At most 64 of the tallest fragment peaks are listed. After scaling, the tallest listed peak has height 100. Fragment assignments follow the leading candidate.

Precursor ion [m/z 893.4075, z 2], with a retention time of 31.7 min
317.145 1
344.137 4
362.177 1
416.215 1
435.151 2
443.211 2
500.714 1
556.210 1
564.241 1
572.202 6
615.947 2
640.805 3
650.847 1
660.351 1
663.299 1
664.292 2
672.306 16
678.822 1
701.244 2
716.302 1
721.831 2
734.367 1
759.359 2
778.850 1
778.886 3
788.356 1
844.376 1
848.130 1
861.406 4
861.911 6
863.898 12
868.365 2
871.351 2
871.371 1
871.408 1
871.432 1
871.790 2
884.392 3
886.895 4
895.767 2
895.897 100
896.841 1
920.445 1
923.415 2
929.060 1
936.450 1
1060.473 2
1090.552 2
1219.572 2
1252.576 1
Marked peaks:
b_4 443.211
y_11-H2O 2+ 663.299
y_11 2+ 672.306
prec-H2O 2+ 884.392
y_8 923.415
y_9 1060.473
Candidate peptides:
- DDIVPWHTSM[Oxidation]QVADR - 60%
Neutral mass: 1784.800 Da

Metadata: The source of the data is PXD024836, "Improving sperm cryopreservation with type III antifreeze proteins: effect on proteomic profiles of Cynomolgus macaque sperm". Experimental condition: organism: Macaca fascicularis; material: sperm. Protease used: trypsin. Mass spectrometer: timsTOF Pro.